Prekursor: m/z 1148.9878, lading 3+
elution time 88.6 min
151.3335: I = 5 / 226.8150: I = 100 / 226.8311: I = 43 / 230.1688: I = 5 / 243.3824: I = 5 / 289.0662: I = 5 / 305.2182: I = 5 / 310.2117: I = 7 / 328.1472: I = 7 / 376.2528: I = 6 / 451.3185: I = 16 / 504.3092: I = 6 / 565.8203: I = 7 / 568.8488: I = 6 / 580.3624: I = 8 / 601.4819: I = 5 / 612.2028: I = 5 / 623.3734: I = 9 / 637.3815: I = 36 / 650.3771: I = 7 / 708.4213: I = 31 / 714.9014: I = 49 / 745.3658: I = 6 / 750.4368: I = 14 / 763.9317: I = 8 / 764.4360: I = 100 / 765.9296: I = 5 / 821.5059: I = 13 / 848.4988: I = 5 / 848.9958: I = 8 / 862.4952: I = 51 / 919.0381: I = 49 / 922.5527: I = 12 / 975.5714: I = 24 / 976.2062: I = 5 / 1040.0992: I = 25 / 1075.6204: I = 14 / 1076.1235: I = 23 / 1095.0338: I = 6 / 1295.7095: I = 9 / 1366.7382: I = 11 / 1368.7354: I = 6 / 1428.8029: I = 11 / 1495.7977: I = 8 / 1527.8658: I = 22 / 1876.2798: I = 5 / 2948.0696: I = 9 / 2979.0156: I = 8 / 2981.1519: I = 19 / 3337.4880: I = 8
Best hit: [TMTpro]-AQAEK[TMTpro]YEVPVIIEAFPETLAGEK[TMTpro]
Match confidence: 0.99
Runners-up: none in contention
PTMs: a TMTpro tag on the N-terminus, a TMTpro tag on K5 and a TMTpro tag on K23 | Elemental formula: C140[13C]21H257N29[15N]6O46 | Calculated mass: 3443.9374 Da | Mass error: +1.2 ppm | Matched intensity: 66% | Bonds covered: 17 of 22 | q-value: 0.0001
Peak labels:
310.2117 → internal-PVI
328.1472 → internal-PET
376.2528 → b1+
451.3185 → y1+
504.3092 → b2+
565.8203 → y8-H2O++
568.8488 → b5++
580.3624 → y2+
623.3734 → internal-PVIIEA
637.3815 → y3+
650.3771 → b6++
708.4213 → y4+
714.9014 → b7++
764.4360 → b8++
821.5059 → y5+
862.4952 → b10++
919.0381 → b11++
922.5527 → y6+
975.5714 → b12++
1040.0992 → b13++
1075.6204 → b14++
1076.1235 → b14++ M+1
1295.7095 → y9+
1366.7382 → y10+
1428.8029 → b7+
1495.7977 → y11+
1527.8658 → b8+

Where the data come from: Digested with trypsin. The experiment used Orbitrap Fusion Lumos as its mass spectrometer.